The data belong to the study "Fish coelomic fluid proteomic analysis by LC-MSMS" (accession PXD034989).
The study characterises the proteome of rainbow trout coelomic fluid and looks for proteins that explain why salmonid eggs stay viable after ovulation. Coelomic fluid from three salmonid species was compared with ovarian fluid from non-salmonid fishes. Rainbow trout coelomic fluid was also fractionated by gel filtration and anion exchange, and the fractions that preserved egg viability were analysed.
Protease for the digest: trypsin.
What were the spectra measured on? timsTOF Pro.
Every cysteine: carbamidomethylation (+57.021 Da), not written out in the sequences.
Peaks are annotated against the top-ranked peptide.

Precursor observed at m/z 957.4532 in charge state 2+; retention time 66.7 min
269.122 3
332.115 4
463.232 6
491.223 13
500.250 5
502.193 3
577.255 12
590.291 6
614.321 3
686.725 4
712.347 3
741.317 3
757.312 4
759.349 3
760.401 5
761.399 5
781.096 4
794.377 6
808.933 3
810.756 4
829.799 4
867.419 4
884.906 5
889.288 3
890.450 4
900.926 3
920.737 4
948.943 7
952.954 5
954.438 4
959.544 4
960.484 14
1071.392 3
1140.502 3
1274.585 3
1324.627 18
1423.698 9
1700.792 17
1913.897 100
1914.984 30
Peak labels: y4 500.250; y6 +FI 760.401; y8 +AE 960.484; y11 +NSY 1324.627; y12 +V 1423.698; y12 2+ 712.347; y14 +NY 1700.792; b4 491.223; b5 +V 590.291; b8 +NSY 954.438; a4 463.232; prec-NH3 2+ 948.943
Peptide call: NVNYVNSYAEFIESHK, probability 0.90
Theoretical neutral mass: 1912.8955 Da
Order not shown by the fragments: N1-V2, N3-Y4, N6-Y8, A9-E10, F11-I12, E13-K16